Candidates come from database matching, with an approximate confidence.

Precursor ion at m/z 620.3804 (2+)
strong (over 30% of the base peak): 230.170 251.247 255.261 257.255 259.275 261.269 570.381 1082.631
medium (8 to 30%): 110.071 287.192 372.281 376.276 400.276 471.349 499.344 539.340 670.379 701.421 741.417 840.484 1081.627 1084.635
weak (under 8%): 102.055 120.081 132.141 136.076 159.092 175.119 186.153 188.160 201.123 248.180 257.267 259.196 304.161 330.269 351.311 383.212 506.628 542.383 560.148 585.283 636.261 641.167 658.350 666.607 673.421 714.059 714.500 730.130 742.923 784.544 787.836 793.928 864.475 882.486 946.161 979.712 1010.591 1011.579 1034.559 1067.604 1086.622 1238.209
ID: [TMT6plex]-GLVAMYK[TMT6plex] (confidence 99%)
Mods: a TMT 6/10/11-plex tag on the N-terminus and a TMT 6/10/11-plex tag on K7
Monoisotopic mass: 1238.7463 Da
Error: -0.0 ppm
Matched intensity: 31%
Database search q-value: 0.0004
Organism: Mytilus galloprovincialis
Observed mass: 1238.746 Da
Order not shown by the fragments: none
Labelled peaks: 376.276 [y1 +K[TMT6plex]], 539.340 [y2 +Y], 670.379 [y3 +M], 741.417 [y4 +A], 840.484 [y5 +V], 287.192 [b1 +[TMT6plex]-G], 400.276 [b2 +L], 499.344 [b3 +V], 570.381 [b4 +A], 701.421 [b5 +M], 259.196 [a1], 372.281 [a2], 471.349 [a3], 542.383 [a4], 136.076 [immonium Y], 230.170 [cleaved tag]

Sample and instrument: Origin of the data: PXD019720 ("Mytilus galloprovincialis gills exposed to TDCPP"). The material is from Mytilus galloprovincialis. The sample: run type: fraction series; material: gills; mixed conditions: control, solvent control (acetone) and TDCPP 10 µg/L at 7 and 28 days; extract: high pH reversed-phase peptide fraction; fraction: fraction 8. Peptides were generated by digestion with trypsin. The experiment used LTQ Orbitrap Elite as its mass spectrometer.